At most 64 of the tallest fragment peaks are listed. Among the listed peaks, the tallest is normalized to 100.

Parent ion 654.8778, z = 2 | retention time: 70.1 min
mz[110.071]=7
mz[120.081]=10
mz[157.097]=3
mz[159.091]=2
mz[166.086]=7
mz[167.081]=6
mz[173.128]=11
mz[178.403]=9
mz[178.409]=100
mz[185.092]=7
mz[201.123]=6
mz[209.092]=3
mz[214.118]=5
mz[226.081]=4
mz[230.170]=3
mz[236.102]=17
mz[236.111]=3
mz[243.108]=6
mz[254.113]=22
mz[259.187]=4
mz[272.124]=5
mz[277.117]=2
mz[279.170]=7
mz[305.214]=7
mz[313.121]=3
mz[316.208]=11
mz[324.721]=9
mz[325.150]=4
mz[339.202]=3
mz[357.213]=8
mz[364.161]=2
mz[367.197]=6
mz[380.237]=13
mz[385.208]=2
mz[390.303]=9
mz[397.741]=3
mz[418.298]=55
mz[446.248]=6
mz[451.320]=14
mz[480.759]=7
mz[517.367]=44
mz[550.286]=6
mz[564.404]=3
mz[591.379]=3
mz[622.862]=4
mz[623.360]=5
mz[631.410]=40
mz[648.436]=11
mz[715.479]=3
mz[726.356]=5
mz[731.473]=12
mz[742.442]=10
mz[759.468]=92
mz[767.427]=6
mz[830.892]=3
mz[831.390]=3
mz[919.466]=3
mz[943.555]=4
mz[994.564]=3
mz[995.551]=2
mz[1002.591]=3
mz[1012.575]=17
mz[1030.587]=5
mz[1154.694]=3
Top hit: (+304.21)-IVNQPSSLF (99%)
Mass error: +0.0 ppm | Share of listed intensity explained: 57% | From protein: E3 ubiquitin-protein ligase HUWE1 (HUWE1, Q7Z6Z7) | Position in protein: 2256-2264 | Protein's organism: Homo sapiens | Order not fixed by the main ion series: P5-S6
Ion assignments:
mz[110.071]=7 none
mz[120.081]=10 immonium F
mz[157.097]=3 internal PS-CO
mz[159.091]=2 none
mz[166.086]=7 y1
mz[167.081]=6 internal PS-H2O
mz[173.128]=11 internal SL-CO
mz[178.403]=9 none
mz[178.409]=100 none
mz[185.092]=7 internal PS
mz[201.123]=6 internal SL
mz[209.092]=3 none
mz[214.118]=5 internal VN
mz[226.081]=4 none
mz[230.170]=3 none
mz[236.102]=17 none
mz[236.111]=3 none
mz[243.108]=6 internal NQ
mz[254.113]=22 internal PSS-H2O
mz[259.187]=4 none
mz[272.124]=5 internal PSS
mz[277.117]=2 none
mz[279.170]=7 y2
mz[305.214]=7 tag ion
mz[313.121]=3 none
mz[316.208]=11 none
mz[324.721]=9 none
mz[325.150]=4 none
mz[339.202]=3 none
mz[357.213]=8 none
mz[364.161]=2 none
mz[367.197]=6 none
mz[380.237]=13 none
mz[385.208]=2 internal PSSL
mz[390.303]=9 a1
mz[397.741]=3 none
mz[418.298]=55 b1
mz[446.248]=6 none
mz[451.320]=14 none
mz[480.759]=7 none
mz[517.367]=44 b2
mz[550.286]=6 y5
mz[564.404]=3 none
mz[591.379]=3 none
mz[622.862]=4 none
mz[623.360]=5 none
mz[631.410]=40 b3
mz[648.436]=11 none
mz[715.479]=3 none
mz[726.356]=5 none
mz[731.473]=12 a4
mz[742.442]=10 b4-NH3
mz[759.468]=92 b4
mz[767.427]=6 none
mz[830.892]=3 none
mz[831.390]=3 none
mz[919.466]=3 none
mz[943.555]=4 b6
mz[994.564]=3 none
mz[995.551]=2 none
mz[1002.591]=3 a7
mz[1012.575]=17 b7-H2O
mz[1030.587]=5 b7
mz[1154.694]=3 none

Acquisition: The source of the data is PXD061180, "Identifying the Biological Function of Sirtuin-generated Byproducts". Sample source (organism): Homo sapiens. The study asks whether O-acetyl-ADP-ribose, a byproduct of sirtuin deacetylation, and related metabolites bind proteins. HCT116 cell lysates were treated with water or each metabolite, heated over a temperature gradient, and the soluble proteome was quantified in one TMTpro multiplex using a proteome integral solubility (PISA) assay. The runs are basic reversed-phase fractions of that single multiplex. Recorded for this sample: strain: HCT116; material: cell lysate; extract: soluble fraction after 48-58 °C heat gradient; multiplexed treatments: water control, O-acetyl-ADP-ribose, ADP-ribose, nicotinamide, NAD, AMP (1 mM each). Peptides were generated by digestion with trypsin. Peptides were fragmented with HCD and the spectra were recorded on Orbitrap Fusion Lumos.